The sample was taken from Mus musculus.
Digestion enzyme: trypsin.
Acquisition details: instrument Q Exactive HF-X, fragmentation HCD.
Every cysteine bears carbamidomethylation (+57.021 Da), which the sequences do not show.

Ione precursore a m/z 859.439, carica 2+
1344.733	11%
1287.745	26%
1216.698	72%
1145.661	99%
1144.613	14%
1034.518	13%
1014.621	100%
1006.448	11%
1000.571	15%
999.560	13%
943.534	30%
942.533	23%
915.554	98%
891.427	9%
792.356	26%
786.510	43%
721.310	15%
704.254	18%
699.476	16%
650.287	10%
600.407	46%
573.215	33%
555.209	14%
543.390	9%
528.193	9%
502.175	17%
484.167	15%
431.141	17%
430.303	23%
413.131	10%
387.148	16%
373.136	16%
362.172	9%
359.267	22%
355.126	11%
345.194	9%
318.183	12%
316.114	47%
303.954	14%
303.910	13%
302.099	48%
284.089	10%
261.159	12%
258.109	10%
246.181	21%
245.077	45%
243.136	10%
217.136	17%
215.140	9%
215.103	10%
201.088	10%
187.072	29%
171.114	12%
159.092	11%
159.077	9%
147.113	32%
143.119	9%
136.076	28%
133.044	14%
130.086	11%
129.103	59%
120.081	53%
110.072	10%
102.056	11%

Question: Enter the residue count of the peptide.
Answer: Its length is 17 residues.

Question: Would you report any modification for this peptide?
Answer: No modification to report.

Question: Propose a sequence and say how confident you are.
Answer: GEDEAAMVESVGLALVK (prob. 99%)

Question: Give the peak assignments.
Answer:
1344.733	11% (unknown)
1287.745	26% (y13)
1216.698	72% (y12)
1145.661	99% (y11)
1144.613	14% (unknown)
1034.518	13% (unknown)
1014.621	100% (y10)
1006.448	11% (unknown)
1000.571	15% (unknown)
999.560	13% (unknown)
943.534	30% (unknown)
942.533	23% (unknown)
915.554	98% (y9)
891.427	9% (unknown)
792.356	26% (unknown)
786.510	43% (y8)
721.310	15% (unknown)
704.254	18% (b7)
699.476	16% (y7)
650.287	10% (unknown)
600.407	46% (y6)
573.215	33% (b6)
555.209	14% (b6-18)
543.390	9% (y5)
528.193	9% (unknown)
502.175	17% (b5)
484.167	15% (b5-18)
431.141	17% (b4)
430.303	23% (y4)
413.131	10% (b4-18)
387.148	16% (unknown)
373.136	16% (unknown)
362.172	9% (unknown)
359.267	22% (y3)
355.126	11% (unknown)
345.194	9% (unknown)
318.183	12% (unknown)
316.114	47% (int DEA)
303.954	14% (unknown)
303.910	13% (unknown)
302.099	48% (b3)
284.089	10% (b3-18)
261.159	12% (unknown)
258.109	10% (unknown)
246.181	21% (y2)
245.077	45% (int ED)
243.136	10% (unknown)
217.136	17% (unknown)
215.140	9% (unknown)
215.103	10% (unknown)
201.088	10% (int EA)
187.072	29% (b2)
171.114	12% (int GL)
159.092	11% (unknown)
159.077	9% (a2)
147.113	32% (y1)
143.119	9% (int GL-28)
136.076	28% (unknown)
133.044	14% (unknown)
130.086	11% (y1-17)
129.103	59% (y1-18)
120.081	53% (unknown)
110.072	10% (unknown)
102.056	11% (imm(E))